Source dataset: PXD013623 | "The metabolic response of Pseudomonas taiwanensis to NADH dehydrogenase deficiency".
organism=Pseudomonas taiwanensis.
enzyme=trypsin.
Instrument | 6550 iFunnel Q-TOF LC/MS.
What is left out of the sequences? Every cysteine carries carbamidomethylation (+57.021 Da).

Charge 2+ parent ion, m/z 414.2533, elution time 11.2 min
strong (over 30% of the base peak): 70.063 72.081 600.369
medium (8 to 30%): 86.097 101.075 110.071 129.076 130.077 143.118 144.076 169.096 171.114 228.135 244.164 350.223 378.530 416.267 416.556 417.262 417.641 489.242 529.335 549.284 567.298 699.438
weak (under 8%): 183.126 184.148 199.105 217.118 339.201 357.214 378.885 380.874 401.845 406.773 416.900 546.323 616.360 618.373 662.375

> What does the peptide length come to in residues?
A total of 9 residues.

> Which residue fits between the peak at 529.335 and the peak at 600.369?
The distance between the peaks is 71.034, which fits the residue mass of alanine (A), 71.037.

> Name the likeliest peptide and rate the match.
GAVAATLPK (90%)

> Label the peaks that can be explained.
{"72.08": "immonium V", "86.10": "immonium L/I", "143.12": "internal-AV-CO", "171.11": "internal-AV", "228.14": "b3", "244.16": "y2", "350.22": "y7++", "357.21": "internal-AATL", "529.34": "y5", "600.37": "y6", "699.44": "y7"}

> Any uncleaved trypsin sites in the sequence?
No missed cleavages.

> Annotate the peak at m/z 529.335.
The peak at m/z 529.335 is the ion y5, which here means the last 5 residues (ATLPK), charge 1+.